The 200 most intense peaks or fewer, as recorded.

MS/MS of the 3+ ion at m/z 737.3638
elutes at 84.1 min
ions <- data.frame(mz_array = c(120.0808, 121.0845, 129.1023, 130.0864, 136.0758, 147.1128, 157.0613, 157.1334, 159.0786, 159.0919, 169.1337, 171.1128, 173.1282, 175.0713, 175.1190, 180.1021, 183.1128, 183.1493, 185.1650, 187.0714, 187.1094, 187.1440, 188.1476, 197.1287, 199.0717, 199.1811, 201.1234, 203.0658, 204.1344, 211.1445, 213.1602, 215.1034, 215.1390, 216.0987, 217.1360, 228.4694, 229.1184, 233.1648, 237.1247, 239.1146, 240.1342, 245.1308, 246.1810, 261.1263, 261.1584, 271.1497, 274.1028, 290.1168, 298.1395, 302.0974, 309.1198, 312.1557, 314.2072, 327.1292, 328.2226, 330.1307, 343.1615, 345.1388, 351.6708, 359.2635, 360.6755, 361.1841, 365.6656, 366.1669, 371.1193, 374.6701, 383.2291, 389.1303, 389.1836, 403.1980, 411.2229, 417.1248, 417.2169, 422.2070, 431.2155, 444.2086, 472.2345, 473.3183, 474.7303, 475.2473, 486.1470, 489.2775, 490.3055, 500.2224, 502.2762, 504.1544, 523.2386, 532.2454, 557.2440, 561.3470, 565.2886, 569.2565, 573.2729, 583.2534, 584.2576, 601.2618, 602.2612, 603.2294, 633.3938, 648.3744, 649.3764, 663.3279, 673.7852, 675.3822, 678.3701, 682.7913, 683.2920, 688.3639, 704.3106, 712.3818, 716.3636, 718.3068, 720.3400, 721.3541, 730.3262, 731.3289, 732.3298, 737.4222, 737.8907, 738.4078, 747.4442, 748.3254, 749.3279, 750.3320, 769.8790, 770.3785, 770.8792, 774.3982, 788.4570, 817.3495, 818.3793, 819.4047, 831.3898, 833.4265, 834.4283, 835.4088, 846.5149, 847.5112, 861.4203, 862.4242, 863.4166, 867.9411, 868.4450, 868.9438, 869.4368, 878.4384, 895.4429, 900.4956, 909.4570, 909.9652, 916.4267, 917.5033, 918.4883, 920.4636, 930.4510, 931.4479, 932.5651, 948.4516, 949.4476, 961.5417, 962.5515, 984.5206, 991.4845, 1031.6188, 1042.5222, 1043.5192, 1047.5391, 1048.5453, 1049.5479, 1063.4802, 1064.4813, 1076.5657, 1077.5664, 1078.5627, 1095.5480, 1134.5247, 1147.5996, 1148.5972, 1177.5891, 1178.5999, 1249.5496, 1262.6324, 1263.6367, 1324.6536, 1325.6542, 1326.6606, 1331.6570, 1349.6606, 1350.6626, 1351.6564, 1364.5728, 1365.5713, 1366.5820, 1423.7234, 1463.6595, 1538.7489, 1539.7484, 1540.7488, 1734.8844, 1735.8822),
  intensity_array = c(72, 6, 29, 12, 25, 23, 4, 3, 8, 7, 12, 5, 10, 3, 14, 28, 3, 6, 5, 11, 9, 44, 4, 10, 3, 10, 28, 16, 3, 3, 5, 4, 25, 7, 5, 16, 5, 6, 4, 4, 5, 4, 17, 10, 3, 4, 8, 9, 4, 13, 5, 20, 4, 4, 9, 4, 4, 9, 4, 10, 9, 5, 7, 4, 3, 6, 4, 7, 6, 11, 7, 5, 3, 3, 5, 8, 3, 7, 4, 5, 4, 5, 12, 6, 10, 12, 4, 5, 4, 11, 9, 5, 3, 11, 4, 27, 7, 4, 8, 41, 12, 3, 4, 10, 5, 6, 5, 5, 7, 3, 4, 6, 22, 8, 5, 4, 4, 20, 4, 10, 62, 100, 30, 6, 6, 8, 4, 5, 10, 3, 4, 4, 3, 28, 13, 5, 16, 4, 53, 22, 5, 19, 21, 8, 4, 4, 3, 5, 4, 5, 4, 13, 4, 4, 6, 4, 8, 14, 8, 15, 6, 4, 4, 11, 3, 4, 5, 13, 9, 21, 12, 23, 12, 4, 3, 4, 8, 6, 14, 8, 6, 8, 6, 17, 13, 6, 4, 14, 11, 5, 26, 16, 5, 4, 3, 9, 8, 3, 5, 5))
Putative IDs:
  NRDGGTFISDADDVVSAMIVK 99%
Molecular formula: C93H152N26O34S
Monoisotopic mass: 2209.0685 Da
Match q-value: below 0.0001
Source protein: Protein IWS1 homolog (IWS1, Q96ST2)
Location: 546-566
Ions assigned: 147.1128 is y1 +K; 246.1810 is y2 +V; 359.2635 is y3 +I; 490.3055 is y4 +M; 561.3470 is y5 +A; 648.3744 is y6 +S; 747.4442 is y7 +V; 846.5149 is y8 +V; 961.5417 is y9 +D; 1076.5657 is y10 +D; 1147.5996 is y11 +A; 1262.6324 is y12 +D; 1349.6606 is y13 +S; 271.1497 is b2 +NR; 500.2224 is b5 +DGG; 601.2618 is b6 +T; 748.3254 is b7 +F; 374.6701 is b7^2; 861.4203 is b8 +I; 431.2155 is b8^2; 948.4516 is b9 +S; 474.7303 is b9^2; 1063.4802 is b10 +D; 532.2454 is b10^2; 1134.5247 is b11 +A; 1249.5496 is b12 +D; 1364.5728 is b13 +D; 682.7913 is b13^2; 1463.6595 is b14 +V; 129.1023 is y1-H2O; 130.0864 is y1-NH3; 1331.6570 is y13-H2O; 583.2534 is b6-H2O; 730.3262 is b7-H2O; 365.6656 is b7-H2O^2; 422.2070 is b8-H2O^2; 930.4510 is b9-H2O; 523.2386 is b10-H2O^2; 673.7852 is b13-H2O^2; 573.2729 is a6; 720.3400 is a7; 833.4265 is a8; 920.4636 is a9; 173.1282 is internal IS-CO; 175.0713 is internal SD-CO; 183.1128 is internal IS-H2O; 185.1650 is internal IV-CO; 187.0714 is internal DA; 187.1094 is internal VS; 201.1234 is internal IS; 203.0658 is internal SD; 213.1602 is internal IV; 215.1034 is internal DV; 216.0987 is internal GGT; 217.1360 is internal MI-CO; 233.1648 is internal FI-CO; 245.1308 is internal MI; 261.1584 is internal FI; 274.1028 is internal SDA; 290.1168 is internal SAM; 302.0974 is internal DAD; 330.1307 is internal DDV; 389.1303 is internal SDAD; 389.1836 is internal VSAM; 403.1980 is internal SAMI; 417.1248 is internal DADD; 120.0808 is F immonium; 121.0845 is F immonium+i; 366.1669 is b7-H2O^2+i; 584.2576 is b6-H2O+i; 602.2612 is b6+i; 649.3764 is y6+i; 683.2920 is b13^2+i; 731.3289 is b7-H2O+i; 732.3298 is b7-H2O+2i; 749.3279 is b7+i; 750.3320 is b7+2i; 834.4283 is a8+i; 847.5112 is y8+i; 862.4242 is b8+i; 931.4479 is b9-H2O+i; 949.4476 is b9+i; 962.5515 is y9+i; 1064.4813 is b10+i; 1077.5664 is y10+i; 1078.5627 is y10+2i; 1148.5972 is y11+i; 1263.6367 is y12+i; 1350.6626 is y13+i; 1351.6564 is y13+2i; 1365.5713 is b13+i; 1366.5820 is b13+2i

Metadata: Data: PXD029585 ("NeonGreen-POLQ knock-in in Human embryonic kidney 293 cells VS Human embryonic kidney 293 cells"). The sample derives from Homo sapiens. The sample: strain: HEK-293T; material: nuclear extract; extract: mNeonGreen-Trap immunoprecipitation. Digestion: trypsin. Instrument: Orbitrap Exploris 480; fragmentation: HCD.